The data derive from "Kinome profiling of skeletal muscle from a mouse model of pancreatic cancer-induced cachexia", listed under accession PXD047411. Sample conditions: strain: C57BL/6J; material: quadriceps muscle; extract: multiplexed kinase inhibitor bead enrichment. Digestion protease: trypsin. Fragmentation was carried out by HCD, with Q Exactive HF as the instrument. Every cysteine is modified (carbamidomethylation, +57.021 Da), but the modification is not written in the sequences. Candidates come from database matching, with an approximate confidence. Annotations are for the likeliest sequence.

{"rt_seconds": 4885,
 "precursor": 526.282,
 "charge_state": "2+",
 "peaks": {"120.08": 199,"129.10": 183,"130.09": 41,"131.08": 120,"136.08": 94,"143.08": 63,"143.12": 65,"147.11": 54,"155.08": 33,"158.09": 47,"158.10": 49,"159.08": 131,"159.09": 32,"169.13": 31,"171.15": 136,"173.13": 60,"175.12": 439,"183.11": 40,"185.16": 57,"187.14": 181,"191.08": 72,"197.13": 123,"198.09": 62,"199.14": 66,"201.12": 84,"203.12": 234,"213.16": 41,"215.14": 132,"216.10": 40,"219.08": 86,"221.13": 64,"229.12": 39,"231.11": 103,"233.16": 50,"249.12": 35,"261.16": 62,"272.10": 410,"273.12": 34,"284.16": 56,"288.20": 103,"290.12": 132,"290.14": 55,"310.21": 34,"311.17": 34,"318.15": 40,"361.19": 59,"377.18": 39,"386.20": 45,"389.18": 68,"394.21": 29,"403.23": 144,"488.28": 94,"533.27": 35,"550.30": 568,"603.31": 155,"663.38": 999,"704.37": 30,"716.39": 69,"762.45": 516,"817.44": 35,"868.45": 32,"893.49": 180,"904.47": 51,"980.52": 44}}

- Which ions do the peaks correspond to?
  {"175.12": "y1", "290.14": "y2", "403.23": "y3", "550.30": "y4", "663.38": "y5", "762.45": "y6", "893.49": "y7", "980.52": "y8", "159.08": "b2", "290.12": "b3", "389.18": "b4", "158.09": "y1-17", "273.12": "y2-17", "386.20": "y3-17", "533.27": "y4-17", "272.10": "b3-18", "131.08": "a2", "361.19": "a4", "185.16": "int VL-28", "191.08": "int SM-28", "201.12": "int LD-28", "203.12": "int MV-28", "213.16": "int VL", "219.08": "int SM", "229.12": "int LD", "231.11": "int MV", "233.16": "int LF-28", "261.16": "int LF", "318.15": "int SMV", "120.08": "imm F"}

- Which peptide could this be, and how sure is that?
  ASMVLFLDR
Conf.: confident, 99%

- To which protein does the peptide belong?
  Ryanodine receptor 1 (Ryr1, E9PZQ0), residues 2501 to 2509.

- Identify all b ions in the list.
  b2, b3 and b4.

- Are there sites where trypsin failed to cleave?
  Zero.